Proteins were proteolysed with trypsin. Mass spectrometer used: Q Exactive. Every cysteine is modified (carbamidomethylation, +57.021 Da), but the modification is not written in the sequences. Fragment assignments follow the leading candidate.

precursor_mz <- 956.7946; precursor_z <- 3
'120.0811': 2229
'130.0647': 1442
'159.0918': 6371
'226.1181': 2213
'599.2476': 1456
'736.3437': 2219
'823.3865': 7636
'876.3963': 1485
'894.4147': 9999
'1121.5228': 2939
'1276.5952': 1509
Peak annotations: 736.3437 y7, 823.3865 y8 +S, 894.4147 y9 +A, 1121.5228 y11 +NI, 1276.5952 b11, 876.3963 y9-18, 599.2476 b5-18, 226.1181 PQ internal, 120.0811 imm. F, 159.0918 imm. W
Best hit: EDFPQLQFEAAWALTNIASGTSENTK
Reliability: 60%
Measured neutral mass: 2867.362 Da